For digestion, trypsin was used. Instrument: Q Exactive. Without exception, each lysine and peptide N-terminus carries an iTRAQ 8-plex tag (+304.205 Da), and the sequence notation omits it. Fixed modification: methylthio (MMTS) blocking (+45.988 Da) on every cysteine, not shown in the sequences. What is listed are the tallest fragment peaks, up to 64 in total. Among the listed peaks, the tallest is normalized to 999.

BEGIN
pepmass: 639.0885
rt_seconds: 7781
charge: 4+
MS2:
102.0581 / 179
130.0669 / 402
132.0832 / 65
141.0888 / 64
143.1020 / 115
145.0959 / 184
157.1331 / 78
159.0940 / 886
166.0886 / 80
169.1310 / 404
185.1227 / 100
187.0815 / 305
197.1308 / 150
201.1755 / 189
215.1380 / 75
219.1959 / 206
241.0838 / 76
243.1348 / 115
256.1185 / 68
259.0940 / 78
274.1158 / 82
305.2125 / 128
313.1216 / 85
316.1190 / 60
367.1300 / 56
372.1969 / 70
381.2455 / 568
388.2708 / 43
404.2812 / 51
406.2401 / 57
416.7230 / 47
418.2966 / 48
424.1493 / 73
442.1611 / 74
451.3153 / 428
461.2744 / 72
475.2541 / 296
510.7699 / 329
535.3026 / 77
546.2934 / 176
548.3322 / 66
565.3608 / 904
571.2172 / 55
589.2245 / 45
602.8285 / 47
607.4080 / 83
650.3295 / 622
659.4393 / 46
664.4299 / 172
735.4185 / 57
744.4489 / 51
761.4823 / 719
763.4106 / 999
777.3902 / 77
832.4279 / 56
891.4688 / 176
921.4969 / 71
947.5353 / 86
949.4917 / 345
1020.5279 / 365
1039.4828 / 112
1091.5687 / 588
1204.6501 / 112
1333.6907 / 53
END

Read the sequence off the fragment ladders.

The 4+ precursor at m/z 639.0885 corresponds to a neutral mass of 2552.325 Da.

y series (read from the C-terminus; start 19.018, water plus a proton):
y1 451.3153: +432.2975 = K(+304.21)
y2 565.3608: +114.0455 = N
y3 664.4299: +99.0691 = V
y4 761.4823: +97.0524 = P
Interval from the last y ion to the full peptide (MH+): 1791.85 = a gap of unknown composition

b series | from N-terminus | start H+ (1.007):
b2 535.3026: +534.2953 = maybe E + T, or M + V, after taking off the terminal +304.21; order not shown
b3 650.3295: +115.0269 = D
b4 763.4106: +113.0811 = L/I
b5 949.4917: +186.0811 = W
b6 1020.5279: +71.0362 = A
b7 1091.5687: +71.0408 = A
b8 1204.6501: +113.0814 = L/I
b9 1333.6907: +129.0406 = E

Across the two ladders, b 1333.6907 to the complement of y 761.4823: 459.17 = a gap of unknown composition

Putting the steps together: <534.2953>DLWAALE<459.17>PVNK. This is not a full sequence. L = Leu or Ile.

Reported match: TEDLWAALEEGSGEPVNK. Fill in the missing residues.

534.2953 = [+304.2054]-TE (calculated 534.296)
459.17 = EGSGE (calculated 459.160)
The whole peptide comes to 2552.322 Da, against 2552.325 measured.

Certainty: 99%
Peak annotations: 159.0940 (imm W); 215.1380 (int(LE-CO)); 241.0838 (int(EE-H2O)); 243.1348 (int(LE)); 259.0940 (int(EE)); 305.2125 (cleaved tag); 381.2455 (y4^2); 451.3153 (y1); 535.3026 (b2); 548.3322 (y2-NH3); 565.3608 (y2); 650.3295 (b3); 664.4299 (y3); 735.4185 (a4); 744.4489 (y4-NH3); 761.4823 (y4); 763.4106 (b4); 921.4969 (a5); 949.4917 (b5); 1020.5279 (b6); 1091.5687 (b7); 1204.6501 (b8); 1333.6907 (b9)